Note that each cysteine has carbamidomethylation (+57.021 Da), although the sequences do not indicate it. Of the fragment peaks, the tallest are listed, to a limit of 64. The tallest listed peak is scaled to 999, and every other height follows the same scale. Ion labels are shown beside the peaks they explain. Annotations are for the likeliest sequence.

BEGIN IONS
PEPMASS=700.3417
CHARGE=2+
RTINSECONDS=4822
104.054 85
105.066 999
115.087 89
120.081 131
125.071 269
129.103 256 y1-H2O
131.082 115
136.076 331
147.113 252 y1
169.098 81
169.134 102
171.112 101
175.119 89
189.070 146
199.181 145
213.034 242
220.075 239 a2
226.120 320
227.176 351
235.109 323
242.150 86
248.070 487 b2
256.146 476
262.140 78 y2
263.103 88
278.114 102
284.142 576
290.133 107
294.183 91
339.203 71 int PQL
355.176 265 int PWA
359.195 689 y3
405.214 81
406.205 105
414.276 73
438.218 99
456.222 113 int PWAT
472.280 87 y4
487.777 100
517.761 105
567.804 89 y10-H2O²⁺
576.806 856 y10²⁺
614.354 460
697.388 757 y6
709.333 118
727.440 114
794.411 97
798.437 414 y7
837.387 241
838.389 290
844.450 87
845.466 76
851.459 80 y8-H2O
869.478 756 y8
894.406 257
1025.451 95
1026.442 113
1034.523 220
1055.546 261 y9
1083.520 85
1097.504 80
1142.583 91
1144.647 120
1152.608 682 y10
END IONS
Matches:
1. SCPWATPQLPDK: 0.99
Modified residues: only the fixed ones | Formula: C62H94N16O19S | Calculated monoisotopic mass: 1398.6602 Da | Error: +6.2 ppm | Intensity explained: 43% | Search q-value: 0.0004 | Taxon: Mus musculus | Measured neutral mass: 1398.669 Da

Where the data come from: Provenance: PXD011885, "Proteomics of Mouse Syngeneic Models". The sample was obtained from Mus musculus. Lysis in 100 mM sodium carbonate; 20,000 g pellet as membrane fraction solubilised in RIPA; FASP digestion with trypsin/LysC; nano-LC C18 EASY-Spray column on Q Exactive, label-free (LFQ). Recorded for this sample: strain: EL4; tumor type: T cell lymphoma; extract: membrane-enriched fraction. Proteins were subjected to digestion with trypsin. MS/MS on Q Exactive, fragmentation by HCD.